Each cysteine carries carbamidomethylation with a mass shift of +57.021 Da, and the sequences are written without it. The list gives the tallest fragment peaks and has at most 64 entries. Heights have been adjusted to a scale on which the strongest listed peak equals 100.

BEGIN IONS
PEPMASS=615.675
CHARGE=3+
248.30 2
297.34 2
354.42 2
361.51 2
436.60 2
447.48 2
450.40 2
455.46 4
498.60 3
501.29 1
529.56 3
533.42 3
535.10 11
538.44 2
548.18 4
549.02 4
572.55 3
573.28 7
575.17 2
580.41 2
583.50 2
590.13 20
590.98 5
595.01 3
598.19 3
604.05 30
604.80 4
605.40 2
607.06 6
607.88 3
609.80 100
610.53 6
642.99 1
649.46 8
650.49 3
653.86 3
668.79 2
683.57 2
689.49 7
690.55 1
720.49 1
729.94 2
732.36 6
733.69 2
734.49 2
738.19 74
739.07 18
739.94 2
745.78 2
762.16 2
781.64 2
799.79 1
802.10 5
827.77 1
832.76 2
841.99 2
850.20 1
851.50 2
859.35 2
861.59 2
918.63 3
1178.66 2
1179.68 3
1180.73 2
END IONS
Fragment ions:
- 533.42: y5
- 604.05: y6
- 732.36: y7
- 861.59: y8
- 918.63: y9
- 1178.66: y11
- 590.13: y11 2+
- 653.86: y12 2+
- 689.49: y13 2+
- 738.19: y14 2+
- 802.10: y15 2+
- 535.10: y15 3+
- 649.46: b6-H2O
- 609.80: parent-H2O 3+
Possible peptides:
#1 ELKPAKPYGEQATALTK 99%
Molecular formula: C83H137N21O26; Theoretical neutral mass: 1844.0044 Da; Share of listed intensity explained: 66%; Backbone bonds with an ion: 10 of 16; Order not shown by the fragments: E1-L2, P7-Y8, T13-K17

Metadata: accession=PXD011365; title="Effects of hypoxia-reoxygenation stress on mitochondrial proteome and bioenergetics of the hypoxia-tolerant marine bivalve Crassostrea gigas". The sample material stems from Magallana gigas. Sample conditions: material: gill mitochondria; extract: phosphoprotein-enriched mitochondrial proteins. The digestion used trypsin. Fragments were measured at unit resolution, so match them within 0.5 m/z.